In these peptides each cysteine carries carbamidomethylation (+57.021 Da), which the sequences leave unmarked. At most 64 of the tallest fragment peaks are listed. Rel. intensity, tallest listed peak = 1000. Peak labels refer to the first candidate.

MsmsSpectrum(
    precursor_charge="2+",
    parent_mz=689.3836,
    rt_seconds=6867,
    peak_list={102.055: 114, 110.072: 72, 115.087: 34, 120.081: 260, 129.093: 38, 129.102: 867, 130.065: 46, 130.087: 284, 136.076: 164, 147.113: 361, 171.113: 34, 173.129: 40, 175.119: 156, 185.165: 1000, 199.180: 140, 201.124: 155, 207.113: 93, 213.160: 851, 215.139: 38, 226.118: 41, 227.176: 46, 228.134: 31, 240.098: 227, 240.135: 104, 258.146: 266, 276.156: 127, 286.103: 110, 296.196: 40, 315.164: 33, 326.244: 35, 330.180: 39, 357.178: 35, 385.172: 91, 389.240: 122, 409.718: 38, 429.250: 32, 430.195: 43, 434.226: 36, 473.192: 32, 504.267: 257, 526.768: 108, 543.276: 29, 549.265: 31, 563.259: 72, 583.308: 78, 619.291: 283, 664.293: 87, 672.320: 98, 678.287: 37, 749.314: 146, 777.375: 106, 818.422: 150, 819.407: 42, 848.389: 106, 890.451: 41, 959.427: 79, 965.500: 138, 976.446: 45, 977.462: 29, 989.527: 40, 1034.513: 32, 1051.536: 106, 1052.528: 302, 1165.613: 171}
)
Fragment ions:
147.11 → y1
276.16 → y2
389.24 → y3
504.27 → y4
619.29 → y5
818.42 → y7
409.72 → y7^2
965.50 → y8
1052.53 → y9
526.77 → y9^2
1165.61 → y10
583.31 → y10^2
213.16 → b2
326.24 → b3
989.53 → b9
129.10 → y1-H2O
130.09 → y1-NH3
258.15 → y2-H2O
672.32 → y6-H2O
1034.51 → y9-H2O
185.17 → a2
173.13 → internal IS-CO
199.18 → internal LI-CO
201.12 → internal IS
227.18 → internal LI
315.16 → internal KAN[Deamidated]
430.20 → internal KAN[Deamidated]D
473.19 → internal N[Deamidated]DIE
102.06 → immonium E
120.08 → immonium F
Rank 1: VLISFKAN[Deamidated]DIEK
Match confidence: secure, 99%
Formula: C63H104N14O20
Theoretical neutral mass: 1376.7551 Da
Intensity explained: 73%
Source protein: Actin-related protein 2/3 complex subunit 5 (ARPC5, O15511)
Organism: Homo sapiens
Measured neutral mass: 1376.753 Da
Residues the ladder does not order: V1-L2, K6-A7

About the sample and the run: Sample origin: Homo sapiens. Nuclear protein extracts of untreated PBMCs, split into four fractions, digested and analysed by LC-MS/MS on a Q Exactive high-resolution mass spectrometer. The protease used was trypsin. MS2 fragmentation method: HCD.